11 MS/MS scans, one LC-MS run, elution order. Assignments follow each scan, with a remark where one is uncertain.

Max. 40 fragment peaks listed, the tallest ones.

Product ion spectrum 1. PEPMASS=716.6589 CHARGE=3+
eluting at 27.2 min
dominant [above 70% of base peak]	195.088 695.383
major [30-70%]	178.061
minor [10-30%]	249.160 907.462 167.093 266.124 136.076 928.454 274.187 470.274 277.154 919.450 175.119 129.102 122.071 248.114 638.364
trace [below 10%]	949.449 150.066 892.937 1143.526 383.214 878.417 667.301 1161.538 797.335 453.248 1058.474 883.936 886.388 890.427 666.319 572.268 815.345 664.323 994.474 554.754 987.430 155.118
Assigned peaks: a2 at 167.093, y1 at 175.119, b2 at 195.088, b3-H2O at 248.114, b3 at 266.124, y4-NH3 at 453.248, y4 at 470.274, b12-H3PO4++ at 572.268, y6 at 638.364, b7 at 664.323, y7 at 695.383, b9 at 890.427, y18-H3PO4++ at 892.937, y9 at 907.462, y19-H3PO4++ at 928.454, b20++ at 987.430, b12-H3PO4 at 1143.526
Assignment: GHAGGQRPEPSS[Phospho]PDGPAPPTR
Probability correct: 70%
Not ruled out: GHAGGQRPEPS[Phospho]SPDGPAPPTR (20%)
Positional isomers that this scan does not fully resolve.

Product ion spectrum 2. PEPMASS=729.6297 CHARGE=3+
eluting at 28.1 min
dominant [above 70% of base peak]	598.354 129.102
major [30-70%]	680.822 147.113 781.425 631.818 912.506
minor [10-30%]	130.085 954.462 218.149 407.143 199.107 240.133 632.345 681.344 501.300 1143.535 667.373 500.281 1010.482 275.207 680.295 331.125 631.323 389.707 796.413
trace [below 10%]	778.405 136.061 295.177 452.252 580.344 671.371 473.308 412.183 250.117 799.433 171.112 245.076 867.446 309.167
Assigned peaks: y1-H2O at 129.102, y1-NH3 at 130.085, y1 at 147.113, a2 at 171.112, b2 at 199.107, y2 at 275.207, int PPEK at 452.252, y4 at 501.300, y5-H2O at 580.344, y5 at 598.354, y6-H3PO4 at 667.373, y7-H3PO4 at 796.413
Assignment: TPS[Phospho]PKEEDEEAES[Phospho]PPEKK
Probability correct: 90%
Not ruled out: none in contention

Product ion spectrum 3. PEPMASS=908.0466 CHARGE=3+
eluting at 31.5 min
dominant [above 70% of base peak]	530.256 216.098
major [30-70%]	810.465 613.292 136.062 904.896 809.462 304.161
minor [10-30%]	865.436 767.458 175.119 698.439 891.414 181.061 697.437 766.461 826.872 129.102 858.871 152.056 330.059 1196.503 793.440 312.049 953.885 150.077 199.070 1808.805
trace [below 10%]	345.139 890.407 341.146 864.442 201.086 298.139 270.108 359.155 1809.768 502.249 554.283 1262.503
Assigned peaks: y1 at 175.119, b2-NH3 at 199.070, int AE at 201.086, b2 at 216.098, int PAE at 298.139, y2 at 304.161, b3 at 345.139, int EGTA at 359.155, y4 at 530.256, y5-H3PO4 at 613.292, y15-H3PO4++ at 904.896, y15++ at 953.885
Assignment: SQEGTAEIPAEC[Carbamidomethyl]QEEHSKT[Phospho]PEER
Probability correct: 85%
Not ruled out: none in contention

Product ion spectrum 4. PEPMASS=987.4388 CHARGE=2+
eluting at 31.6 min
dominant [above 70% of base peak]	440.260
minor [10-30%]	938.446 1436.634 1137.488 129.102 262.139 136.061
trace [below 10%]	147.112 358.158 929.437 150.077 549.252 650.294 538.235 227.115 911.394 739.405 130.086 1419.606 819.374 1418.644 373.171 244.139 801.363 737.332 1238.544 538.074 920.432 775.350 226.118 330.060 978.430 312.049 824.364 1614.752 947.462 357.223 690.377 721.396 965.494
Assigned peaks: y1-H2O at 129.102, y1-NH3 at 130.086, y1 at 147.112, b2-NH3 at 227.115, b2 at 244.139, y2 at 262.139, b3 at 357.223, y3-H2O at 373.171, b4-H3PO4 at 440.260, b4 at 538.235, y5 at 549.252, y6 at 650.294, y7 at 737.332, b7-H3PO4 at 739.405, b7-H2O at 819.374, y8 at 824.364, y9 at 911.394, prec-H3PO4++ at 938.446, b9-H3PO4 at 965.494, prec-H2O++ at 978.430, y11 at 1137.488, y12 at 1238.544, y14-H2O at 1418.644, y14-NH3 at 1419.606, y14 at 1436.634, b16-H3PO4 at 1614.752
Assignment: SRLT[Phospho]PTTPESSSTGTEDK
Probability correct: 99%
Not ruled out: none in contention

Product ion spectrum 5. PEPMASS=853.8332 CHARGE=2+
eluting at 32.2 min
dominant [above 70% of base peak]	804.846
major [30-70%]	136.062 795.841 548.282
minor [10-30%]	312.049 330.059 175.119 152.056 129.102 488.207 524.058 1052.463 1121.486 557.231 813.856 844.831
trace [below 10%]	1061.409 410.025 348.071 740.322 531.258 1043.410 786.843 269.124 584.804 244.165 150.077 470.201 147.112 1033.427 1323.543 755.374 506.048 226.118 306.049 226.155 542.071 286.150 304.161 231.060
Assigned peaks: y1 at 175.119, b2-NH3 at 269.124, b2 at 286.150, y2 at 304.161, b4-H2O at 470.201, b4 at 488.207, y4-NH3 at 531.258, y4 at 548.282, b5-H3PO4 at 557.231, y14-H3PO4++ at 740.322, prec-H3PO4++ at 804.846, prec-H2O++ at 844.831, y10 at 1052.463, b11-H3PO4 at 1061.409, y11-H3PO4 at 1121.486, y13-H3PO4 at 1323.543
Assignment: ERSDS[Phospho]GGSSSEPFER
Probability correct: 95%
Not ruled out: none in contention

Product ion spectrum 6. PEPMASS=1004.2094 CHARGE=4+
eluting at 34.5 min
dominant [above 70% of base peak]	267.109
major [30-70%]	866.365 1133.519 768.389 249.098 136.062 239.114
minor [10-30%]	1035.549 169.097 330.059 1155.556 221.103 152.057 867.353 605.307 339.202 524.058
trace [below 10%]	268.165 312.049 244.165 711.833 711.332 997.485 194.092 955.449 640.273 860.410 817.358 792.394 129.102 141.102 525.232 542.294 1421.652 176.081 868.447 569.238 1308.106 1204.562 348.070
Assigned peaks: y1-H2O at 129.102, int PA-CO at 141.102, int PA at 169.097, a2 at 239.114, y2 at 244.165, b2-H2O at 249.098, b2 at 267.109, int PAV at 268.165, int PLQ at 339.202, y6-H3PO4 at 542.294, y5 at 569.238, b5 at 605.307, y6 at 640.273, b13++ at 711.332, b13++ isotope at 711.833, y8-H3PO4 at 768.389, y17-H2O++ at 817.358, y8 at 866.365, b9 at 997.485, y11-H3PO4 at 1035.549, y11 at 1133.519, y12 at 1204.562, b13 at 1421.652
Assignment: HEPLQPSAHHSAEPAEAGKAETSESSGSAPAVPEASAS[Phospho]PK
Probability correct: 70%
Not ruled out: HEPLQPSAHHSAEPAEAGKAETSESSGSAPAVPEAS[Phospho]ASPK (15%)
Positional isomers that this scan does not fully resolve.

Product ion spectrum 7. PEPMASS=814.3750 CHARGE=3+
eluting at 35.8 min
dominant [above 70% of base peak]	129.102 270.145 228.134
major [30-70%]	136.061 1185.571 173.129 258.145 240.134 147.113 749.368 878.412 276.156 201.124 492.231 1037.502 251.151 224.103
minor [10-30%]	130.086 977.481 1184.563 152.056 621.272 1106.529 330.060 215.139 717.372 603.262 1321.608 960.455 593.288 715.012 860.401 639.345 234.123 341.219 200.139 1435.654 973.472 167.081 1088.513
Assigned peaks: y1-H2O at 129.102, y1-NH3 at 130.086, y1 at 147.113, a2 at 173.129, int NI-CO at 200.139, b2 at 201.124, int NI at 228.134, y2-H2O at 258.145, b3-H3PO4 at 270.145, y2 at 276.156, y4 at 492.231, y5-H2O at 603.262, y5 at 621.272, int PGKENI at 639.345, y6 at 749.368, y7-H2O at 860.401, y7 at 878.412, y16++ at 960.455, y8 at 977.481, y18++ at 1037.502, y9-H2O at 1088.513, y9 at 1106.529, y11 at 1321.608, y12 at 1435.654
Assignment: SLS[Phospho]PGKENINSQEVEKESEEK
Probability correct: 98%
Not ruled out: none in contention

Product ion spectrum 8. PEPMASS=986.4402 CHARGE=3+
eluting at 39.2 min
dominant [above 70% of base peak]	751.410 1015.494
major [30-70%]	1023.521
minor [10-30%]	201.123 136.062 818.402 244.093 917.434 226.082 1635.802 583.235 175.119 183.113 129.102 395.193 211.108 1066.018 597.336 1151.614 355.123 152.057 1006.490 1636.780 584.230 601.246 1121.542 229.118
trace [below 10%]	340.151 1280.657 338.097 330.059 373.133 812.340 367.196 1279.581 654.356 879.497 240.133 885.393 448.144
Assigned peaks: y1 at 175.119, a2 at 201.123, b2-H2O at 211.108, int EN-H2O at 226.082, b2 at 229.118, int EN at 244.093, b3-H2O at 340.151, int ENE-H2O at 355.123, int ENE at 373.133, b5-H2O at 583.235, y5 at 597.336, b5 at 601.246, y6 at 654.356, y7 at 751.410, b7-H2O at 812.340, y15++ at 818.402, y17-H3PO4++ at 917.434, y10-NH3 at 1006.490, y19-H3PO4++ at 1015.494, y10 at 1023.521, y20-H3PO4++ at 1066.018, y11 at 1151.614, y12 at 1280.657, y15 at 1635.802
Assignment: EVENEQTPVS[Phospho]EPEEEKGSQPGPPVER
Probability correct: 99%
Not ruled out: none in contention

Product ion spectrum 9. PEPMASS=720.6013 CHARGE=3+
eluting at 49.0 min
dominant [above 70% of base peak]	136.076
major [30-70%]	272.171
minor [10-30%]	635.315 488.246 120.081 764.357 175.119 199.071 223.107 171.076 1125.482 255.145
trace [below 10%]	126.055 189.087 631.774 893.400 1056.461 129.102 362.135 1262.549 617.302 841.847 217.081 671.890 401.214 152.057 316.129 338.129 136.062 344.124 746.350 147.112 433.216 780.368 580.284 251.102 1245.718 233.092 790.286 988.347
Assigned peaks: Imm-F at 120.081, Imm-Y at 136.076, y1 at 175.119, a2 at 189.087, b2-H2O at 199.071, b2 at 217.081, int SY-CO at 223.107, int SY-H2O at 233.092, int SY at 251.102, y2-NH3 at 255.145, y2 at 272.171, b3-H2O at 362.135, y3 at 401.214, y4 at 488.246, y5-H2O at 617.302, y10-H3PO4++ at 631.774, y5 at 635.315, y6-H2O at 746.350, y6 at 764.357, y14-H3PO4++ at 841.847, y7 at 893.400, y8 at 1056.461, y9-H3PO4 at 1125.482, y10-H3PO4 at 1262.549
Assignment: ESYSDSMHS[Phospho]YEEFSEPR
Probability correct: 99%
Not ruled out: none in contention

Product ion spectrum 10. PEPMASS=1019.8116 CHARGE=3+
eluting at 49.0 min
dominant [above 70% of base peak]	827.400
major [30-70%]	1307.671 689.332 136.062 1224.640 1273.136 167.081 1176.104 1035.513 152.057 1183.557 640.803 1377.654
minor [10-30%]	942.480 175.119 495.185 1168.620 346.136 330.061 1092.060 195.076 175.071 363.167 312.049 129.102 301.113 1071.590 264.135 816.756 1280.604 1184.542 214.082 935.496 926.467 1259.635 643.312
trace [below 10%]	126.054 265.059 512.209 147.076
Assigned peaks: a2 at 147.076, b2 at 175.071, y1 at 175.119, b3-H2O at 214.082, int PS[Phospho] at 265.059, b4 at 346.136, b6-H3PO4 at 512.209, y13++ at 640.803, y7 at 643.312, y14++ at 689.332, y9 at 827.400, y10 at 926.467, y19++ at 942.480, y21++ at 1035.513, y22++ at 1092.060, y24++ at 1176.104, y12 at 1183.557, y13 at 1280.604, y27-H3PO4++ at 1307.671, y14 at 1377.654
Assignment: SSGNPS[Phospho]PPALGEGPRPVPPPC[Carbamidomethyl]VPSGGGAPER
Probability correct: 90%
Not ruled out: none in contention

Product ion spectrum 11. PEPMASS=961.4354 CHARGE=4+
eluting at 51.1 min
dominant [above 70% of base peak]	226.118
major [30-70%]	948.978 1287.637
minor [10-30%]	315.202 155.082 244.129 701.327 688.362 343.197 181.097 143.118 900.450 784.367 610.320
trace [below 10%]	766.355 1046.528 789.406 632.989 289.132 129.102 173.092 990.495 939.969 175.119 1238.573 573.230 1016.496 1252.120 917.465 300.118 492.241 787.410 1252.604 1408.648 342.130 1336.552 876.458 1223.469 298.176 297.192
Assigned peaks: b2-H2O at 155.082, b2 at 173.092, y1 at 175.119, b3-H2O at 226.118, b3 at 244.129, int C[Carbamidomethyl]K at 289.132, int TPV at 298.176, int PDS at 300.118, a4 at 315.202, int PED at 342.130, b4 at 343.197, y4 at 492.241, int PDSLC[Carbamidomethyl] at 573.230, int PPEGTK at 610.320, y17+++ at 632.989, y6 at 688.362, int PDSLC[Carbamidomethyl]K at 701.327, y14++ at 787.410, y7 at 789.406, y16++ at 900.450, y8 at 917.465, y17-H2O++ at 939.969, y17++ at 948.978, y18-H3PO4++ at 990.495, y11 at 1287.637
Assignment: ATAVPDSLC[Carbamidomethyl]KT[Phospho]PEDIST[Phospho]PPEGTKPC[Carbamidomethyl]LQTPVTSER
Probability correct: 40%
Not ruled out: ATAVPDS[Phospho]LC[Carbamidomethyl]KTPEDIST[Phospho]PPEGTKPC[Carbamidomethyl]LQTPVTSER (25%); ATAVPDSLC[Carbamidomethyl]KTPEDIS[Phospho]T[Phospho]PPEGTKPC[Carbamidomethyl]LQTPVTSER (10%)
Positional isomers that this scan does not fully resolve.

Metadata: Sample species: Mus musculus. The study tests whether the Src inhibitor peptide TAT-Cx43266-283 acts against lung cancer brain metastasis, using cancer stem cells from the murine LLC lung cancer line in vitro and as intracranial implants in immunocompetent mice. Phosphoproteomics of cells or brain tumour tissue was used to find signalling pathways changed by the peptide. Lysis in 8 M urea/HEPES with phosphatase inhibitors, reduction with DTT, alkylation with iodoacetamide, immobilized trypsin digestion, AssayMAP Bravo desalting and TiO2 phosphopeptide enrichment; LC-MS/MS on a Q Exactive. The sample: extract: phosphopeptides (titanium dioxide enrichment). Peptides were generated by digestion with trypsin. MS used: Q Exactive.